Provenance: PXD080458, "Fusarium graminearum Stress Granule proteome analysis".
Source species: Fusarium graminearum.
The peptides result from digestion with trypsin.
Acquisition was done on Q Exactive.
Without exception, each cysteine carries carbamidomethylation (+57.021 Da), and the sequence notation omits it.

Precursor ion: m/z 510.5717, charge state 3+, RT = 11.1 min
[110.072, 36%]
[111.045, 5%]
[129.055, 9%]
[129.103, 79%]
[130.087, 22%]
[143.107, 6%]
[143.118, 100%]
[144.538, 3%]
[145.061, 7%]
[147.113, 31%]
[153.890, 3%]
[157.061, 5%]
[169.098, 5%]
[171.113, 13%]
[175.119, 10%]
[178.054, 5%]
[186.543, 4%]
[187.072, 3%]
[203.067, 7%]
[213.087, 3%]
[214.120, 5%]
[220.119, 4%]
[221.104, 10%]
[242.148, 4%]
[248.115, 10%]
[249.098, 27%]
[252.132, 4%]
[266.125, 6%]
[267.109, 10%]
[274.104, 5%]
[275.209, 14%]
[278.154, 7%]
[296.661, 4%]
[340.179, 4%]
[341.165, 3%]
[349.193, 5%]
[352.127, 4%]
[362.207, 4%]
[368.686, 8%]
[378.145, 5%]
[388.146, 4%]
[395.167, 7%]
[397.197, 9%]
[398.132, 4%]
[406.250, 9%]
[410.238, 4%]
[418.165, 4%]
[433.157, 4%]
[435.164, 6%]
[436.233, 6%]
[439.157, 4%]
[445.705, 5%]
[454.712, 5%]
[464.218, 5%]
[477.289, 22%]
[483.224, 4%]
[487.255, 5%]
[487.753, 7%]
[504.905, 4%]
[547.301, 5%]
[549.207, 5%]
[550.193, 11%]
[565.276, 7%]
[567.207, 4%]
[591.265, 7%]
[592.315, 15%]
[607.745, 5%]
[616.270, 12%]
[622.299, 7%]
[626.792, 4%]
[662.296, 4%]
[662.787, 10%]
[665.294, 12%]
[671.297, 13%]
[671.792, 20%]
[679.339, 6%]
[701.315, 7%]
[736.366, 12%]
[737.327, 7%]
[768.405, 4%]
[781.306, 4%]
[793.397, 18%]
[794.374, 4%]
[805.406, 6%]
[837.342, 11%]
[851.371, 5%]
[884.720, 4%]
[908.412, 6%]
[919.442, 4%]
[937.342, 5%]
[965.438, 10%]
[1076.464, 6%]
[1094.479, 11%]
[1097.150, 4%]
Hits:
1. GIQHEGN(deam)GGSDAMKK [secure]
Calculated monoisotopic mass: 1528.6940 Da
Mass error: -0.5 ppm
Matched intensity: 68%
Cleavages seen: 13 of 14
Neutral mass: 1528.693 Da
Order taken from the database: G1-I2
Peaks accounted for: 110.07 immonium H; 129.10 y1-H2O+; 130.09 y1-NH3+; 143.12 a2+; 145.06 internal GS; 147.11 y1+; 171.11 b2+; 187.07 internal EG; 203.07 internal SD; 242.15 internal IQ; 249.10 internal HE-H2O; 266.13 internal QH; 267.11 internal HE; 274.10 internal SDA; 275.21 y2+; 296.66 y5++; 340.18 y6++; 368.69 y7++; 395.17 internal QHE; 397.20 y8++; 406.25 y3+; 436.23 b4+; 439.16 internal HEGN(deam); 445.71 y9-H2O++; 454.71 y9++; 477.29 y4+; 483.22 y10++; 504.91 prec-NH3+++; 565.28 b5+; 592.32 y5+; 616.27 y12++; 622.30 b6+; 671.30 y13-H2O++; 671.79 y13-NH3++; 679.34 y6+; 736.37 y7+; 737.33 b7+; 793.40 y8+; 851.37 b9+; 908.41 y9+; 965.44 y10+; 1076.46 y11-H2O+; 1094.48 y11+